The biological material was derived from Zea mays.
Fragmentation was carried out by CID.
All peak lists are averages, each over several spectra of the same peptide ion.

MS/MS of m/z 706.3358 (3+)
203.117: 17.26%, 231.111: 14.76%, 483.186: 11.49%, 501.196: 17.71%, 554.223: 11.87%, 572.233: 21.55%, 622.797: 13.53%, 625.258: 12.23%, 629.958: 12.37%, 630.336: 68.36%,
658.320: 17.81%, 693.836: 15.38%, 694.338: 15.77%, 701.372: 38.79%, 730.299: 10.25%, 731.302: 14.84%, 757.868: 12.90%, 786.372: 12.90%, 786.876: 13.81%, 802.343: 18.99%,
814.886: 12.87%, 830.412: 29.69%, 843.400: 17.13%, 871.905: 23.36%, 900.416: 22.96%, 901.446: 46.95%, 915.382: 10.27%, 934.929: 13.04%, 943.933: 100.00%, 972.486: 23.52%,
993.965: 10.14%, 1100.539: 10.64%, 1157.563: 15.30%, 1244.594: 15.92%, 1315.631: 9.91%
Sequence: MVSGGGGGGAAASGGAAAEAPKEEK
How sure: secure
PTMs: none | Intensity explained: 84% | Bonds covered: 17 of 24 | Source protein: Large ribosomal subunit protein P3 (RPP3A, O24413) | Position in protein: 78-102
Peak identities: 630.336 (y5); 701.372 (y6); 830.412 (y7); 901.446 (y8); 972.486 (y9); 1100.539 (y11); 1157.563 (y12); 1244.594 (y13); 622.797 (y13^2+); 1315.631 (y14); 658.320 (y14^2+); 693.836 (y15^2+); 757.868 (y17^2+); 786.372 (y18^2+); 814.886 (y19^2+); 843.400 (y20^2+); 871.905 (y21^2+); 900.416 (y22^2+); 943.933 (y23^2+); 231.111 (b2); 731.302 (b10); 802.343 (b11); 934.929 (y23-H2O^2+); 203.117 (a2); 694.338 (y15^2+ 13C); 786.876 (y18^2+ 13C)